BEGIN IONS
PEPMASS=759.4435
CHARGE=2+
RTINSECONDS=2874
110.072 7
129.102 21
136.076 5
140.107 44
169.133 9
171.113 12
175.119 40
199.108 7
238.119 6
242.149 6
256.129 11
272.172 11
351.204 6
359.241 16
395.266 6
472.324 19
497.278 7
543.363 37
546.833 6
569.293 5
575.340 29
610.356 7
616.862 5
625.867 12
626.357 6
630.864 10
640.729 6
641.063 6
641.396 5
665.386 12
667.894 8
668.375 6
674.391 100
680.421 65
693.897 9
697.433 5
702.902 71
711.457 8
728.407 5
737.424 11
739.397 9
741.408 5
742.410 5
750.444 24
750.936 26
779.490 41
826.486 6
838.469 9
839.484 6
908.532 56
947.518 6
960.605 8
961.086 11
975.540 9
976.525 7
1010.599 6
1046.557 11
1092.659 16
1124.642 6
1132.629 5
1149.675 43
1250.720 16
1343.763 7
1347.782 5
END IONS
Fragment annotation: 175.119 [y1], 359.241 [y2], 472.324 [y3], 543.363 [y4], 680.421 [y5], 779.490 [y6], 908.532 [y7], 1092.659 [y8], 546.833 [y8++], 1149.675 [y9], 575.340 [y9++], 1250.720 [y10], 625.867 [y10++], 1347.782 [y11], 674.391 [y11++], 702.902 [y12++], 171.113 [b2], 610.356 [b6], 739.397 [b7], 838.469 [b8], 1046.557 [b10], 1343.763 [b12], 616.862 [y10-H2O++], 665.386 [y11-H2O++], 693.897 [y12-H2O++], 351.204 [b4-H2O], 750.444 [precursor-H2O++], 750.936 [precursor-NH3++], 199.108 [internal PT], 238.119 [internal GPT-H2O], 242.149 [internal GK(prop)], 256.129 [internal GPT], 569.293 [internal PTGK(prop)E], 110.072 [immonium H]
Peptide candidates:
  LGPTGK(prop)EVHALK(prop)R [strong]
PTMs: propionylation on K6 and propionylation on K12
Formula: C68H116N20O19
Monoisotopic mass: 1516.8726 Da
Cleavages seen: 12 of 12
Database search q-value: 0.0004
Protein match: Ankyrin repeat domain-containing protein 54 (ANKRD54, Q6NXT1)

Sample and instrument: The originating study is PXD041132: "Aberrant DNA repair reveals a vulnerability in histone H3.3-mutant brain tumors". The sample was taken from Homo sapiens. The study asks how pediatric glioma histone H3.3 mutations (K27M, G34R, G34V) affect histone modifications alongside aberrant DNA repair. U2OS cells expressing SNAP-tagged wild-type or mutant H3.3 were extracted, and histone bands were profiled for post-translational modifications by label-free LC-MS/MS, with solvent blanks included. Recorded for this sample: strain: U2OS; material: cells (histone gel bands from total extract). Digestion of the proteins employed trypsin. Instrument: Q Exactive HF (fragmentation by HCD).